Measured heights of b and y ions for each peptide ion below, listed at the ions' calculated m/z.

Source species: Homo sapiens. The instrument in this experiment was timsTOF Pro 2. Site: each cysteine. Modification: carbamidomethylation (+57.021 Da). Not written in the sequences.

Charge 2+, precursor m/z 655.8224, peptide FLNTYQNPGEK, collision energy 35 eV
333.177 : 100 [y3];
375.203 : 32 [b3];
430.230 : 51 [y4];
544.273 : 16 [y5];
639.314 : 42 [b5];
672.331 : 62 [y6];
835.394 : 33 [y7];
936.442 : 19 [y8];
1035.489 : 19 [b9];
1050.485 : 47 [y9]

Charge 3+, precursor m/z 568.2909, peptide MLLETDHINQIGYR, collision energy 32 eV
395.204 : 60 [y3];
500.770 : 12 [y8^2];
608.807 : 84 [y10^2];
636.346 : 59 [y5];
729.870 : 65 [y12^2];
750.389 : 97 [y6];
786.412 : 72 [y13^2];
863.473 : 100 [y7];
1000.532 : 55 [y8];
1458.734 : 45 [y12]

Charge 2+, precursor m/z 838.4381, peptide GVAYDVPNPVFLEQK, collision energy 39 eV
228.134 : 6 [b3];
275.171 : 18 [y2];
391.198 : 9 [b4];
404.214 : 9 [y3];
506.225 : 51 [b5];
517.298 : 11 [y4];
605.293 : 32 [b6];
664.366 : 5 [y5];
702.346 : 9 [b7];
763.435 : 6 [y6];
816.389 : 3 [b8];
860.488 : 13 [y7];
913.441 : 4 [b9];
974.531 : 15 [y8];
1012.510 : 5 [b10];
1071.583 : 100 [y9];
1159.578 : 10 [b11];
1170.652 : 8 [y10];
1272.662 : 3 [b12];
1285.679 : 8 [y11];
1401.705 : 1 [b13];
1448.742 : 2 [y12];
1529.763 : 6 [b14]

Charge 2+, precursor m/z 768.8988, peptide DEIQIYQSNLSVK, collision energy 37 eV
245.077 : 62 [b2];
333.213 : 72 [y3];
358.161 : 100 [b3];
486.219 : 44 [b4];
560.340 : 23 [y5];
599.304 : 44 [b5];
647.372 : 62 [y6];
775.431 : 49 [y7];
890.425 : 64 [b7];
938.494 : 66 [y8];
1051.578 : 60 [y9];
1179.637 : 30 [y10]

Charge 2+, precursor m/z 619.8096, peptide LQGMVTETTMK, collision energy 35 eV
278.153 : 100 [y2];
299.171 : 39 [b3];
379.201 : 27 [y3];
480.249 : 38 [y4];
609.291 : 48 [y5];
630.328 : 44 [b6];
710.339 : 39 [y6];
809.407 : 91 [y7];
940.448 : 12 [y8];
961.466 : 6 [b9];
997.469 : 75 [y9];
1125.528 : 48 [y10]

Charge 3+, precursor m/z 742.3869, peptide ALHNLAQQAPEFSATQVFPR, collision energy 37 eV
272.172 : 34 [y2];
374.709 : 100 [b7^2];
419.240 : 60 [y3];
436.230 : 17 [b4];
438.738 : 89 [b8^2];
474.257 : 42 [b9^2];
518.309 : 38 [y4];
526.780 : 51 [y9^2];
549.314 : 100 [b5];
620.352 : 54 [b6];
639.828 : 43 [y11^2];
646.367 : 40 [y5];
675.346 : 31 [y12^2];
747.415 : 28 [y6];
748.410 : 38 [b7];
818.452 : 36 [y7];
876.469 : 30 [b8];
905.484 : 55 [y8];
947.506 : 23 [b9];
952.487 : 29 [y17^2];
977.495 : 17 [b18^2];
1052.552 : 40 [y9];
1173.601 : 23 [b11];
1181.595 : 7 [y10];
1278.648 : 65 [y11];
1349.685 : 25 [y12]

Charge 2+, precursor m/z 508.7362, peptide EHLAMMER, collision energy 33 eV
267.109 : 66 [b2];
380.193 : 71 [b3];
435.202 : 31 [y3];
451.230 : 38 [b4];
566.242 : 100 [y4];
637.280 : 100 [y5];
750.364 : 51 [y6];
887.423 : 55 [y7]

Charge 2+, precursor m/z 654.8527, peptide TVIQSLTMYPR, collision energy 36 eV
442.266 : 18 [b4];
667.323 : 54 [y5];
743.430 : 32 [b7];
780.407 : 58 [y6];
867.439 : 100 [y7];
995.498 : 93 [y8];
1108.582 : 68 [y9]